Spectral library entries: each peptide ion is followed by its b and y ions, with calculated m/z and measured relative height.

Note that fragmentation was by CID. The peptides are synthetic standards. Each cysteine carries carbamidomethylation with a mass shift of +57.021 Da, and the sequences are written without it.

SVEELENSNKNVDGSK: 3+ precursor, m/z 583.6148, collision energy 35
187.108 4 b2+
234.145 1 y2+
253.134 1 y5++
291.166 1 y3+
310.156 1 y6++
316.150 1 b3+
374.203 1 y7++
406.193 1 y4+
431.225 1 y8++
445.193 1 b4+
474.741 1 y9++
505.262 1 y5+
531.762 3 y10++
558.277 1 b5+
565.770 1 b10++
596.284 5 y11++
619.305 1 y6+
622.791 1 b11++
652.826 6 y12++
672.326 1 b12++
687.320 1 b6+
717.347 12 y13++
729.839 1 b13++
747.400 1 y7+
758.350 1 b14++
781.868 100 y14++
801.362 1 b7+
801.866 1 b15++
831.402 1 y15++
861.442 1 y8+
888.395 1 b8+
948.474 1 y9+
1002.437 1 b9+
1062.517 1 y10+
1130.532 1 b10+
1244.575 1 b11+

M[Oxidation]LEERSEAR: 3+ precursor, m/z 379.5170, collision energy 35
175.119 6 y1+
188.103 1 y3++
231.619 3 y4++
246.156 15 y2+
261.127 8 b2+
309.670 8 y5++
338.160 2 b5++
374.191 77 y6++
381.676 1 b6++
390.169 4 b3+
438.712 100 y7++
446.197 5 b7++
462.231 3 y4+
495.254 17 y8++
519.212 1 b4+
989.501 1 y8+

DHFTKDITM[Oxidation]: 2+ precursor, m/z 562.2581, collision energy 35
166.053 19 y1+
251.108 1 b4++
253.093 84 b2+
267.101 52 y2+
312.157 1 y5++
315.156 1 b5++
362.681 3 y6++
380.185 5 y3+
400.162 41 b3+
429.211 1 b7++
436.215 4 y7++
479.735 19 b8++
495.212 4 y4+
501.209 13 b4+
504.745 57 y8++
623.307 11 y5+
629.304 4 b5+
724.355 53 y6+
744.331 8 b6+
857.415 58 b7+
871.423 100 y7+
958.463 55 b8+

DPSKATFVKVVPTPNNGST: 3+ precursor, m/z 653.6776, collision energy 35
207.098 1 y2+
213.087 1 b2+
250.129 1 b5++
264.119 1 y3+
300.119 1 b3+
374.187 1 b7++
378.162 1 y4+
423.721 1 b8++
428.214 1 b4+
487.769 2 b9++
499.251 2 b5+
537.303 11 b10++
557.299 2 y11++
586.837 100 b11++
589.258 17 y6+
600.299 4 b6+
606.833 1 y12++
635.364 26 b12++
680.367 1 y13++
685.888 19 b13++
690.305 2 y7+
734.414 2 b14++
747.367 2 b7+
766.409 5 y15++
787.358 32 y8+
791.435 6 b15++
830.457 2 y16++
846.436 8 b8+
848.457 9 b16++
876.968 8 b17++
886.427 3 y9+
920.484 39 b18++
922.499 2 y18++
974.531 1 b9+
985.495 1 y10+
1073.599 1 b10+
1113.590 1 y11+
1172.667 1 b11+
1212.658 1 y12+
1269.720 1 b12+

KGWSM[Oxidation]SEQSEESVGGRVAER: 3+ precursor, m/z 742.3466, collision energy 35
230.121 1 b4++
304.162 1 y2+
344.198 3 y6++
347.155 1 b6++
372.203 5 b3+
375.199 6 y3+
422.243 5 y8++
459.235 4 b4+
465.759 18 y9++
474.267 6 y4+
519.221 3 b9++
530.281 15 y10++
583.743 4 b10++
594.802 5 y11++
606.270 4 b5+
630.368 4 y5+
638.318 15 y12++
648.264 6 b11++
687.390 8 y6+
693.302 22 b6+
702.347 27 y13++
744.411 1 y7+
766.869 16 y14++
769.825 2 b14++
798.336 3 b15++
810.385 38 y15++
822.345 7 b7+
843.480 3 y8+
876.386 4 b16++
883.902 11 y16++
925.921 3 b17++
927.418 38 y17++
930.512 2 y9+
961.439 4 b18++
1020.458 17 y18++
1025.960 23 b19++
1037.436 2 b9+
1048.969 100 y19++
1059.554 1 y10+
1166.478 5 b10+
1188.597 1 y11+
1275.629 1 y12+
1295.521 3 b11+
1382.553 1 b12+
1403.687 1 y13+
1481.621 1 b13+
1538.643 1 b14+
1595.664 1 b15+